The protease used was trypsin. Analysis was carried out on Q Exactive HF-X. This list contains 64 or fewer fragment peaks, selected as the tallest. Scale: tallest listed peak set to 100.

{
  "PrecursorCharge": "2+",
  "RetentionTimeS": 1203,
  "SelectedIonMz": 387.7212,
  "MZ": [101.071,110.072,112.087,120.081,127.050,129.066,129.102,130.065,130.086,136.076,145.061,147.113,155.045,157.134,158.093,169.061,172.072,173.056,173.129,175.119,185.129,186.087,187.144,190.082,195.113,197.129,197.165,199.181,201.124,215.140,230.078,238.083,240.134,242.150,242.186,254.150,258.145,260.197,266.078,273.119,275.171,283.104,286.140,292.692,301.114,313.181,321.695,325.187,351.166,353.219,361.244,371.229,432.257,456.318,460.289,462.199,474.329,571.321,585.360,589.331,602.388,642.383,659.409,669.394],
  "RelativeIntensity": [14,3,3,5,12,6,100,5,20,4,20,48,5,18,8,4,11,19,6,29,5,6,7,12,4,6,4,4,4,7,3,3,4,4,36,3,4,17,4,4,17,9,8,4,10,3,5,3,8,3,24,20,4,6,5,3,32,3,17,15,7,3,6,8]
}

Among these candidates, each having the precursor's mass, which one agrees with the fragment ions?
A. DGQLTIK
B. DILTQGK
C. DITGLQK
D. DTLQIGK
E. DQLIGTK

Select A (DGQLTIK).

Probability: 99%
Ion assignments: y1 147.113, y2 260.197, y3 361.244, y4 474.329, y5 602.388, y6 659.409, b2 173.056, b3 301.114, y1-H2O 129.102, y1-NH3 130.086, y2-H2O 242.186, y4-H2O 456.318, y5-NH3 585.360, y5-H2O^2 292.692, y6-NH3 642.383, y6-NH3^2 321.695, b2-H2O 155.045, b3-H2O 283.104, a2 145.061, a3 273.119, immonium Q 101.071